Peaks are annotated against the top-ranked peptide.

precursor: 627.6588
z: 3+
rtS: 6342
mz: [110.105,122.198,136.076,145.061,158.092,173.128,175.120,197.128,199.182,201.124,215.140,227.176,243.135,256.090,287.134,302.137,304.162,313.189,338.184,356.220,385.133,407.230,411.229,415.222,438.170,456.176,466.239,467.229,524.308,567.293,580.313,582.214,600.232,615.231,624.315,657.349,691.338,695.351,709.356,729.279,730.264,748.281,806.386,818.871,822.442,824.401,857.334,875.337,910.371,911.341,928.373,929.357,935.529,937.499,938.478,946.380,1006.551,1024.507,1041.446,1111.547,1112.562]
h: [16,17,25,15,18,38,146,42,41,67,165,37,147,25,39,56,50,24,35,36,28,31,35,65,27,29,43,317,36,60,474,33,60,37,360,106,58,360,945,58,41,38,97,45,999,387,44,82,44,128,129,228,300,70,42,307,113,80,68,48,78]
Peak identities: 175.120 (y1 +R); 338.184 (y2 +Y); 466.239 (y3 +Q); 567.293 (y4 +T); 624.315 (y5 +G); 695.351 (y6 +A); 824.401 (y7 +E); 1024.507 (y9 +SL); 1111.547 (y10 +S); 243.135 (b2 +EI); 356.220 (b3 +I); 657.349 (b6 +SVD); 158.092 (y1-NH3); 806.386 (y7-H2O); 524.308 (b5-H2O); 215.140 (a2); 287.134 (internal GTQ); 302.137 (internal SVD); 415.222 (internal ISVD); 136.076 (imm(Y))
Assignment: EIISVDISSLEAGTQYR (confidence 99%)
Calculated monoisotopic mass: 1879.9527 Da
Matched intensity: 31%
Cleavages seen: 12 of 16
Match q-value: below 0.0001
Looks chimeric with: DGTENTEQALLEIYER, 3+, precursor 627.63. Ions: 304.162 (y2); 467.229 (y3); 580.313 (y4); 709.356 (y5); 822.442 (y6); 875.337 (b8); 935.529 (y7); 946.380 (b9)

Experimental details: The analysed material came from Staphylococcus aureus. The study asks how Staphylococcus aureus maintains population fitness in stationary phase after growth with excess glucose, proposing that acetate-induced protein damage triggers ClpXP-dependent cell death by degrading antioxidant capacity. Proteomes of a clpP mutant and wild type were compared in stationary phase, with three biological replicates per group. Protease for the digest: trypsin. Instrument: Orbitrap Fusion Lumos.